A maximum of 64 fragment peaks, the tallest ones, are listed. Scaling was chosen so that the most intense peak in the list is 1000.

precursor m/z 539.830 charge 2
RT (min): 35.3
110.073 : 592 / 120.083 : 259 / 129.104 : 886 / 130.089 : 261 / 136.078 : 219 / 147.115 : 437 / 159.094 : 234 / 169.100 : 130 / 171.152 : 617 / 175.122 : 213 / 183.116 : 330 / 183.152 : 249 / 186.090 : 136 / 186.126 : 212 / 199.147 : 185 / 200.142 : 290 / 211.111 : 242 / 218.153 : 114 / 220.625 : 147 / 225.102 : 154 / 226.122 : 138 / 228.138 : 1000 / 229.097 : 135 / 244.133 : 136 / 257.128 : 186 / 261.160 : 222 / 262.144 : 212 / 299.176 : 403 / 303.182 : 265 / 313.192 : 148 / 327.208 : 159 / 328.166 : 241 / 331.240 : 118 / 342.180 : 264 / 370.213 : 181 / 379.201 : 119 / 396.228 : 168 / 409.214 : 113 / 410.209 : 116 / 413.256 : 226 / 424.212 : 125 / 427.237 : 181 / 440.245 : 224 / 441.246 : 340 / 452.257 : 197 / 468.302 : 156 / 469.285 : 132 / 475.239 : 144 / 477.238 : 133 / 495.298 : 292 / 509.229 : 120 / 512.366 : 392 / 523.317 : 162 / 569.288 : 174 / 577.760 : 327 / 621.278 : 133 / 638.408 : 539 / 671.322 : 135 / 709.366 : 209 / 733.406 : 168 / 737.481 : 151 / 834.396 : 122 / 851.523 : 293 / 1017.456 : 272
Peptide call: LNNVVAHLAK (99%)
Calculated monoisotopic mass: 1077.6295 Da | Intensity explained: 42% | Bond coverage: 7 of 9 | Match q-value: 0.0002 | Species: Brochothrix thermosphacta | Order not fixed by the main ion series: L1-N2, V5-A6
Peaks accounted for: 228.138 = b2, 129.104 = y1-H2O, 110.073 = Imm-H, 638.408 = y6, 147.115 = y1, 441.246 = b4, 851.523 = y8, 200.142 = a2, 342.180 = b3, 130.089 = y1-NH3, 211.111 = b2-NH3, 328.166 = NNV internal, 413.256 = a4, 427.237 = NNVV internal, 468.302 = y4, 737.481 = y7, 313.192 = NVV internal, 331.240 = y3, 218.153 = y2
Likely also present: LNFSHGDFEEHGAR/3 at m/z 539.25, with 175.122 = y1, 303.182 = y3, 440.245 = y4, 569.288 = y5, 1017.456 = y9

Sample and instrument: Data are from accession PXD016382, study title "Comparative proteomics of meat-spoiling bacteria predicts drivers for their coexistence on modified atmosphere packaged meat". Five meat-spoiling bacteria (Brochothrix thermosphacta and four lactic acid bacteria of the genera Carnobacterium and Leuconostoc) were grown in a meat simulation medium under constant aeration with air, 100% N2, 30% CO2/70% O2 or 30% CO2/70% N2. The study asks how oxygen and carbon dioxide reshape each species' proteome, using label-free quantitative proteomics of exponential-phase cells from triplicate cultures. Sample details: material: bacterial cells; medium: meat simulation medium; time: exponential growth phase. Peptides were generated by digestion with trypsin. Spectra from Q Exactive HF-X, fragmentation method HCD.